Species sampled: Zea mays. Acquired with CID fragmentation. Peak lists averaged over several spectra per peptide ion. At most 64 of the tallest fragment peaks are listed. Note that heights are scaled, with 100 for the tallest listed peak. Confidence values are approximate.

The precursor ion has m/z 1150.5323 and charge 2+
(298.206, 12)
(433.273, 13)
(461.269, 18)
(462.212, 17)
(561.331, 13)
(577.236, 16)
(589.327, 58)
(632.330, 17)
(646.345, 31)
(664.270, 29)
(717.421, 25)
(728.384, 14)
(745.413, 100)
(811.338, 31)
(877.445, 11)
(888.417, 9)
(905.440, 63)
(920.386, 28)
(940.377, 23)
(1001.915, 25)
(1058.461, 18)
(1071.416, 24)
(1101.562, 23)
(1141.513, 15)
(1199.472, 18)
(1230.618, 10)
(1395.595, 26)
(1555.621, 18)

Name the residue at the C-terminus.
Residue: lysine (K).

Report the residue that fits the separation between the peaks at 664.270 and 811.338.
The distance between the peaks is 147.068, which fits the residue mass of phenylalanine (F), 147.068.

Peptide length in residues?
Residues: 20.

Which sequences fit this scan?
{"LALYQGVC[Carbamidomethyl]PVQMEFSDDAEK": 0.99}

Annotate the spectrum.
b7: 745.41
b8: 905.44
b5: 589.33
y7: 811.34
b6: 646.35
y6: 664.27
y16^2: 920.39
y12: 1395.60
y17^2: 1001.92
a7: 717.42
y9: 1071.42
b10: 1101.56
y8: 940.38
b4: 461.27
y13: 1555.62
y18^2: 1058.46
y10: 1199.47
y4: 462.21
y5: 577.24
parent-H2O^2: 1141.51
b7-NH3: 728.38
a4: 433.27
a5: 561.33
b3: 298.21
a8: 877.45
b8-NH3: 888.42